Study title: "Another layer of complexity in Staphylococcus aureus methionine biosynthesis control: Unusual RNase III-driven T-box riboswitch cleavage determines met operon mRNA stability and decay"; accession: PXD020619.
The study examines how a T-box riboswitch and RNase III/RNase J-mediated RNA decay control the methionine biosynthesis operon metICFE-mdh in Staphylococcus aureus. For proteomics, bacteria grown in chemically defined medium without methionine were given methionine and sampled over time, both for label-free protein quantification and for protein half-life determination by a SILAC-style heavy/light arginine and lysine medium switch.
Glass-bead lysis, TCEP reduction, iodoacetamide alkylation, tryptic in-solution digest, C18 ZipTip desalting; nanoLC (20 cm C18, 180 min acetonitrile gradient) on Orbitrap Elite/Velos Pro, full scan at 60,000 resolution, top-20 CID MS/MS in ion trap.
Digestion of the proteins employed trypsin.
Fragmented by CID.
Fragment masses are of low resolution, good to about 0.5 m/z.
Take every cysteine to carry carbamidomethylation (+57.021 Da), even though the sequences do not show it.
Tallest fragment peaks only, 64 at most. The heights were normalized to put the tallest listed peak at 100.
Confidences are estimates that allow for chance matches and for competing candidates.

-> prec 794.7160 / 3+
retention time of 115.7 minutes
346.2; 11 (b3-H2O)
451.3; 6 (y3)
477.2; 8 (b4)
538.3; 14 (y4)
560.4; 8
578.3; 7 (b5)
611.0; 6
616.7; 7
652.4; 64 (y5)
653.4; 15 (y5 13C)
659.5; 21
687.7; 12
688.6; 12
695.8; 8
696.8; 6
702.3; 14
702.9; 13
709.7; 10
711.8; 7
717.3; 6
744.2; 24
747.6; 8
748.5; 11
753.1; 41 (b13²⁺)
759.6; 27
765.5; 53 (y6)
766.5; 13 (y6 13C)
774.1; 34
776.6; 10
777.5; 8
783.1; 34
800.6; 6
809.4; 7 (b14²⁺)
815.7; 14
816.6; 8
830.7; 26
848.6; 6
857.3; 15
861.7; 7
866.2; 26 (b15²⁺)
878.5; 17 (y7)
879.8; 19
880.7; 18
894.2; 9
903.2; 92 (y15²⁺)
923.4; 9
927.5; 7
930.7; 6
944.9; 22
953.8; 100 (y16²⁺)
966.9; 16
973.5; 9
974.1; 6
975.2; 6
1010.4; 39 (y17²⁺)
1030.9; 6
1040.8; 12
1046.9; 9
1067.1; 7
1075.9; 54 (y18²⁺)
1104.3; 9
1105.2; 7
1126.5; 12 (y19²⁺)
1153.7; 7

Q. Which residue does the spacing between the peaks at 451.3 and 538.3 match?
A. The interval measures 87.0 and matches serine (S), residue mass 87.0.

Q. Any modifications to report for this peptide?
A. Modifications to report: none.

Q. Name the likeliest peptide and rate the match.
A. MTMITPIDKNDDELLNSFER, near certain, 99%

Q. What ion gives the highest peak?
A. Peak at m/z 953.8, assigned y16²⁺: the last 16 residues (TPIDKNDDELLNSFER), charge 2+.

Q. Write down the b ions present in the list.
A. b4, b5, b13, b14 and b15.

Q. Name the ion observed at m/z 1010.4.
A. m/z 1010.4 corresponds to y17²⁺, i.e. the last 17 residues (ITPIDKNDDELLNSFER), charge 2+.